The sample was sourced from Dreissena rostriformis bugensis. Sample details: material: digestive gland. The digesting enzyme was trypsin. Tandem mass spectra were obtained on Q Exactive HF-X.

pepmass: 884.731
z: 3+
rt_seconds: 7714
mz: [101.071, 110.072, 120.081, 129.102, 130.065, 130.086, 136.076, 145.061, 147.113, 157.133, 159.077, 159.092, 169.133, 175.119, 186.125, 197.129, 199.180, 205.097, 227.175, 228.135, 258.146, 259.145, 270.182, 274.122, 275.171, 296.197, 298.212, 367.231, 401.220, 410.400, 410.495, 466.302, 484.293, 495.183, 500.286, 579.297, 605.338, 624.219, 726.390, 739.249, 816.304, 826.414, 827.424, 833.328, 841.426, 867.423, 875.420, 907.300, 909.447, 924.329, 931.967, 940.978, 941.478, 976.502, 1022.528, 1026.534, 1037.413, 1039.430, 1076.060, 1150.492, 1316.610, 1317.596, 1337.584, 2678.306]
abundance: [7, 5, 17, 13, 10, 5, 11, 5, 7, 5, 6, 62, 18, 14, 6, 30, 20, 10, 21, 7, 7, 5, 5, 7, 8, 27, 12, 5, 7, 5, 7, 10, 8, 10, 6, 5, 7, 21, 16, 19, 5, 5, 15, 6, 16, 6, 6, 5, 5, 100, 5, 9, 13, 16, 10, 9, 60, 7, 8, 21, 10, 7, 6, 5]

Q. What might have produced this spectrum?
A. ILAWSEGESTNQWLIGQDEC[Carbamidomethyl]C[Carbamidomethyl]R
Reliability: confident

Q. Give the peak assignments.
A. 101.071 is Q immonium, 159.092 is W immonium, 175.119 is y1, 199.180 is a2, 227.175 is b2, 298.212 is b3, 484.293 is b4, 495.183 is y3, 624.219 is y4, 739.249 is y5, 907.300 is y7-NH3, 924.329 is y7, 1037.413 is y8, 1150.492 is y9, 1316.610 is b12